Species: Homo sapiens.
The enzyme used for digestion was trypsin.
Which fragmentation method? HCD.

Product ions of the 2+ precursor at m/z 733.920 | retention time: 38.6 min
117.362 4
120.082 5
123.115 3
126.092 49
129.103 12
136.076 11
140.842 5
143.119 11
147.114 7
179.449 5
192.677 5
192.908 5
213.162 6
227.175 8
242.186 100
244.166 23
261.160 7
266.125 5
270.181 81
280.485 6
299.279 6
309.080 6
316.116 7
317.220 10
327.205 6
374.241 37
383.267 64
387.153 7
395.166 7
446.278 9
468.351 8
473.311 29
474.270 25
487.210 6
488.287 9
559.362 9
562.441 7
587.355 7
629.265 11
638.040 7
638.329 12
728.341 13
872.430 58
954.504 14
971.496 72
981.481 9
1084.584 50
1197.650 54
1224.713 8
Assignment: K(+42.01)VLIVYAHQEPK
Match probability: 55%
Next best: (+42.01)-KVLIVYAHQEPK (prob. 45%)
The peaks do not settle the modification site.
Organism: Homo sapiens
Peak labels for the leading candidate: imm. K(ac)-NH3 (126.092) | y(1)-H2O (129.103) | imm. Y (136.076) | a(1) (143.119) | y(1) (147.114) | internal VL (213.162) | internal LI (227.175) | a(2) (242.186) | y(2) (244.166) | internal HQ (266.125) | b(2) (270.181) | b(3) (383.267) | internal HQE (395.166) | y(5) (638.329) | y(7) (872.430) | y(8) (971.496) | y(9) (1084.584)